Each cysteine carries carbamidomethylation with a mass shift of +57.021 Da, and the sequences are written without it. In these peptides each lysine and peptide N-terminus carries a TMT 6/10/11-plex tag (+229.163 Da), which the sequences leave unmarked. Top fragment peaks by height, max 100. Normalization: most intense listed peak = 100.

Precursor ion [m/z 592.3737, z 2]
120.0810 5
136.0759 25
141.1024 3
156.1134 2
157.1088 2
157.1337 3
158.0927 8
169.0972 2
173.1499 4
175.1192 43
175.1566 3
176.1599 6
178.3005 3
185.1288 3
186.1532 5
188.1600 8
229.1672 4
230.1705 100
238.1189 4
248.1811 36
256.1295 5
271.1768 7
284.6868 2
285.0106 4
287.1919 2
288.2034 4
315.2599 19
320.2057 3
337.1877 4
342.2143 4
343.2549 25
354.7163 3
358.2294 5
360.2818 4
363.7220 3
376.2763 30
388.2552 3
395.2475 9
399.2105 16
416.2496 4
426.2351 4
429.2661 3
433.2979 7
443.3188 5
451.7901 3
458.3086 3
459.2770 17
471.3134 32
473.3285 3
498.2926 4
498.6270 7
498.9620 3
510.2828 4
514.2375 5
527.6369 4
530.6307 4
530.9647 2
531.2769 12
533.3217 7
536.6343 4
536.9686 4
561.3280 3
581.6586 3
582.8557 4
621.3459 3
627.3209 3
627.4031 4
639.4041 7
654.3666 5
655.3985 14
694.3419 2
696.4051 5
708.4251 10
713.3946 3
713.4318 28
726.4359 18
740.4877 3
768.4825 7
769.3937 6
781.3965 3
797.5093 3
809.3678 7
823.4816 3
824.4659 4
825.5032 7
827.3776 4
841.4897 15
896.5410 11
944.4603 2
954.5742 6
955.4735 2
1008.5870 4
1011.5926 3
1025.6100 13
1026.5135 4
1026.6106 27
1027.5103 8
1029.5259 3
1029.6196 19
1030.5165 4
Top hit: LQPASVALR
Confidence in the match: 0.99
Molecular formula: C50[13C]4H95N14[15N]O14
Theoretical neutral mass: 1182.7287 Da
Explained intensity: 45%
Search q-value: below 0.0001
Protein: IQ motif and SEC7 domain-containing protein 2 (Iqsec2, Q5DU25)
Protein positions: 288-296
Protein's organism: Mus musculus
Annotated peaks: 157.11: y1-18, 158.09: y1-17, 175.12: y1, 230.17: cleaved tag, 238.12: int(PAS-18), 256.13: int(PAS), 271.18: y2-17, 288.20: y2, 315.26: a1, 342.21: y3-17, 343.25: b1, 426.24: int(PASVA), 443.32: a2, 458.31: y4, 471.31: b2, 639.40: b4, 696.41: y7-17, 708.43: b5-18, 713.43: y7, 726.44: b5, 797.51: a6, 823.48: y8-18, 824.47: y8-17, 825.50: b6, 841.49: y8, 896.54: b7
Probable co-eluting peptide: QTPVLYAM[+15.9949]LDHSR, 3+, precursor 592.65. Ions: 399.21: y3, 459.28: b2, 514.24: y4, 627.32: y5, 655.40: b4, 768.48: b5

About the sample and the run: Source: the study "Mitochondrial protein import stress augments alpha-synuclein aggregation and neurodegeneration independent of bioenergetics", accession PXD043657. The sample analysed here came from Mus musculus. Digestion: trypsin. Measured on Orbitrap Fusion Lumos.